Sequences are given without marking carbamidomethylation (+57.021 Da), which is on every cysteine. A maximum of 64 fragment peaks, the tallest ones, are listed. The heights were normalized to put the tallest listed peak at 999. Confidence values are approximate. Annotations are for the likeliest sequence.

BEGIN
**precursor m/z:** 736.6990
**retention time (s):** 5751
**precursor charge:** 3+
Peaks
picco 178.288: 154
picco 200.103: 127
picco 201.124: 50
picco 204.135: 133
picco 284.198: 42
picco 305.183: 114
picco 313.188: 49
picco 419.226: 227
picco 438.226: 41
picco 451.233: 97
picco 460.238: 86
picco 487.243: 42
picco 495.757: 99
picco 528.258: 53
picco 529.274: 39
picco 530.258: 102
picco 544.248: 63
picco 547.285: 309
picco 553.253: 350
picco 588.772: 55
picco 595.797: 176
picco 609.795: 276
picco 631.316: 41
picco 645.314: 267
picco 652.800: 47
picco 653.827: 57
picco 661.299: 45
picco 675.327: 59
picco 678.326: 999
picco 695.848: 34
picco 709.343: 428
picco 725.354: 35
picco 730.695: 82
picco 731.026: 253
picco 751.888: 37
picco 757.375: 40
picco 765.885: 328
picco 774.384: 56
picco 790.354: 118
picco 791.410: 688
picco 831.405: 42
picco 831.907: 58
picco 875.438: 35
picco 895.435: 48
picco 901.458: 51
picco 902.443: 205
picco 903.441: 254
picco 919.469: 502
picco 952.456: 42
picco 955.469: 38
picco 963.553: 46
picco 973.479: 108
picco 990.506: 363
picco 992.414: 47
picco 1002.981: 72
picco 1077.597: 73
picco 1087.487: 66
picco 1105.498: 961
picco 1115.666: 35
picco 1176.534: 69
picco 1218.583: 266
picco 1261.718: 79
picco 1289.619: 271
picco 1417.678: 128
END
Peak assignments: y2 204.135; y3 305.183; y4 419.226; y5 547.285; y6 678.326; y7 791.410; y8 919.469; y8 2+ 460.238; y9 990.506; y9 2+ 495.757; b4 528.258; b5 675.327; b6 790.354; b7 903.441; b9 1105.498; b9 2+ 553.253; b10 1218.583; b10 2+ 609.795; b11 1289.619; b11 2+ 645.314; b12 1417.678; b12 2+ 709.343; b13 2+ 765.885; b14 2+ 831.405; b15 2+ 895.435; b16 2+ 952.456; b17 2+ 1002.981; y5-H2O 529.274; y5-NH3 530.258; y6-NH3 661.299; y7-NH3 774.384; y8-H2O 901.458; y8-NH3 902.443; y8-H2O 2+ 451.233; y9-NH3 973.479; y9-NH3 2+ 487.243; y15-H2O 2+ 831.907; b9-H2O 1087.487; b9-H2O 2+ 544.248; b13-NH3 2+ 757.375; a7 875.438; parent-H2O 3+ 730.695; parent-NH3 3+ 731.026; AQ internal 200.103; IS internal 201.124; IAQ internal 313.188
Putative peptide: LNYHFDISDIAQLMQNTGK (confident, 99%)
Formula: C97H150N26O31S; Calculated mass: 2207.0681 Da; Explained intensity: 89%; Bonds covered: 13 of 18; Protein: Protein YiiM (yiiM, P32157); Location: 123-141; Organism: Escherichia coli; Observed mass: 2207.075 Da; Stretches of unproven order: L1-H4, S8-D9, G18-K19

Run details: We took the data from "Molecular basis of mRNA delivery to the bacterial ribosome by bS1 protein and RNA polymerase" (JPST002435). organism=Escherichia coli. Sample conditions: fraction: peptide SEC fraction 9. The sample was digested using trypsin. Instrument = Orbitrap Fusion Lumos; fragmentation = HCD.